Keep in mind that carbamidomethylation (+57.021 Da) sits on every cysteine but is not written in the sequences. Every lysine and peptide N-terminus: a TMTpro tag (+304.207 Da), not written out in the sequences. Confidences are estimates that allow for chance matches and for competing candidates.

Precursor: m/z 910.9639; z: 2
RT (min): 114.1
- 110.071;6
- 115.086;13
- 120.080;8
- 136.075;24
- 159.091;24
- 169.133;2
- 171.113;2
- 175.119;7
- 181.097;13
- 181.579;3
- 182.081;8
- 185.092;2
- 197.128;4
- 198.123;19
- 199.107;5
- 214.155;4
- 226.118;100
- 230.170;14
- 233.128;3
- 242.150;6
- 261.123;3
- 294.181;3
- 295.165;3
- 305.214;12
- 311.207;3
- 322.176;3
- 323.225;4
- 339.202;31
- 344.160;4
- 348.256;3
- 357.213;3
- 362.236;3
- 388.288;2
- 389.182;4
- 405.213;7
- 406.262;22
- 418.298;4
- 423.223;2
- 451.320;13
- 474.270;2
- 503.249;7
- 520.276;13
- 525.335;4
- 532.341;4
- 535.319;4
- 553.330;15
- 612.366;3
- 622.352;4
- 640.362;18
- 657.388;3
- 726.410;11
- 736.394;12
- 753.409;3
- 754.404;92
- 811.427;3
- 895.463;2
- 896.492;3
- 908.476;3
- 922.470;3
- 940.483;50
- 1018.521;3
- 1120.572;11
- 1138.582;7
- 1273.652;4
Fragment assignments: 182.081 y1 +Y; 295.165 y2 +L; 423.223 y3 +Q; 520.276 y4 +P; 406.262 b1 +T; 553.330 b2 +F; 640.362 b3 +S; 754.404 b4 +N; 940.483 b5 +W; 1138.582 b7 +PT; 405.213 y3-H2O; 503.249 y4-NH3; 535.319 b2-H2O; 622.352 b3-H2O; 736.394 b4-H2O; 922.470 b5-H2O; 1120.572 b7-H2O; 525.335 a2; 612.366 a3; 726.410 a4; 171.113 int. PT-CO; 181.097 int. PT-H2O; 198.123 int. PQ-CO; 199.107 int. PT; 214.155 int. QL-CO; 226.118 int. PQ; 233.128 int. YP-CO; 242.150 int. QL; 261.123 int. YP; 339.202 int. PQL; 389.182 int. YPQ; 120.080 immonium F; 136.075 immonium Y; 159.091 immonium W; 305.214 cleaved tag
Leading candidate: TFSNWPTYPQLY
Probability correct: 0.99
Alternative assignments: none
Modified residues: only the fixed ones
Chemical formula: C82[13C]7H122N16[15N]2O23
Theoretical neutral mass: 1819.9106 Da
Error: +1.5 ppm
Intensity explained: 81%
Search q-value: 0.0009
Protein's organism: Mus musculus
Neutral mass: 1819.913 Da
Termini: one end was not made by the enzyme

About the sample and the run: The origin of the sample is Mus musculus. Experimental condition: material: chondrocytes; extract: total protein (unenriched); fraction: 02. The peptides result from digestion with trypsin. The peptides were measured on Orbitrap Fusion Lumos.